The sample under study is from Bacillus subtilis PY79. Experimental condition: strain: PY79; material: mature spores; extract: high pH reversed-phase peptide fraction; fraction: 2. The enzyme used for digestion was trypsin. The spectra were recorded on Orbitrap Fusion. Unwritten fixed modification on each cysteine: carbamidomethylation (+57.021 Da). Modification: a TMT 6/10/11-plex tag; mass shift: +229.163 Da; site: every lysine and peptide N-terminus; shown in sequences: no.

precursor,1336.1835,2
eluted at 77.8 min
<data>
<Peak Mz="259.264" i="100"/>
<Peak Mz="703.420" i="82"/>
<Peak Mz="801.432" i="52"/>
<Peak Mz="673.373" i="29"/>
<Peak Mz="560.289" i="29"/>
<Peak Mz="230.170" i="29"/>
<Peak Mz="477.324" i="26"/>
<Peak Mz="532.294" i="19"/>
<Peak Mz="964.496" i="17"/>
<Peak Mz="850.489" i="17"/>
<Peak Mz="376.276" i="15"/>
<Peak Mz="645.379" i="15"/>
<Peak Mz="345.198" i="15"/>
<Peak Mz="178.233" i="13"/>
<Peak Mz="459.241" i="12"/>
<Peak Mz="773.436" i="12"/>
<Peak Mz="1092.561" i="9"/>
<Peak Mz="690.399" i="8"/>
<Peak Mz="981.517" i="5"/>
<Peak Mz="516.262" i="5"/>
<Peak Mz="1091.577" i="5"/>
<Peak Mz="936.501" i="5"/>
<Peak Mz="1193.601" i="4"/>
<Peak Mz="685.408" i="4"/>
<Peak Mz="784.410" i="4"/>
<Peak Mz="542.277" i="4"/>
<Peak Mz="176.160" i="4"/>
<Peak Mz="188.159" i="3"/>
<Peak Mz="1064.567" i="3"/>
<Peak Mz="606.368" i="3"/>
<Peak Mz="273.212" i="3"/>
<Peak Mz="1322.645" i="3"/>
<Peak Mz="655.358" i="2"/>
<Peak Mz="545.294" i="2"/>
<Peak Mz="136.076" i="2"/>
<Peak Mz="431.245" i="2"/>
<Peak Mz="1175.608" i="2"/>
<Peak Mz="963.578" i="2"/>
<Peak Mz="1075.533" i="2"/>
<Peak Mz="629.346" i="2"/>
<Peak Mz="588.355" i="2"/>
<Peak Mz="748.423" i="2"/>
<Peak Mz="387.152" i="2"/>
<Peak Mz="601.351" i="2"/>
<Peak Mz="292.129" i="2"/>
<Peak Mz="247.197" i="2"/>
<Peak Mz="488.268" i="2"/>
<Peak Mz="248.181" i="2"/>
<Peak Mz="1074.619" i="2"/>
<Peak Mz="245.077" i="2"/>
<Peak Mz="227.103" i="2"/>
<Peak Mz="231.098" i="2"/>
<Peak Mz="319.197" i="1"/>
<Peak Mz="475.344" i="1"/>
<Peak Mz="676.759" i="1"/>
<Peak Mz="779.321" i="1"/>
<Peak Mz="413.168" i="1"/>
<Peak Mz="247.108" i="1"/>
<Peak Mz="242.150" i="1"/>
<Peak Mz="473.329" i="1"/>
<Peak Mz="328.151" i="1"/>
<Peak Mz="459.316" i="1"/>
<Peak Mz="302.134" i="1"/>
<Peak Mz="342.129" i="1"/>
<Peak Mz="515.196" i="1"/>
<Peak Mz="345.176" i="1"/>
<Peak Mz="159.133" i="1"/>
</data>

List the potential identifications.
DNTLQYQTEAADELFPETK (almost certain)

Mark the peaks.
703.420 y4; 801.432 b5; 673.373 b4; 560.289 b3; 230.170 intact tag; 477.324 y2; 532.294 a3; 964.496 b6; 850.489 y5; 376.276 y1; 645.379 a4; 345.198 b1; 459.241 b2; 773.436 a5; 1092.561 b7; 936.501 a6; 1193.601 b8; 685.408 y4-H2O; 784.410 b5-NH3; 542.277 b3-H2O; 606.368 y3; 1322.645 b9; 655.358 b4-H2O; 136.076 imm(Y); 431.245 a2; 963.578 y6; 1075.533 b7-NH3; 588.355 y3-H2O; 387.152 EAAD internal; 292.129 QY internal; 245.077 DE internal; 227.103 PE internal; 231.098 TE internal; 242.150 LQ internal; 328.151 PET internal; 459.316 y2-H2O; 302.134 TEA internal

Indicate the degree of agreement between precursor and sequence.
Theoretical m/z 1336.1788; mass error +3.5 ppm.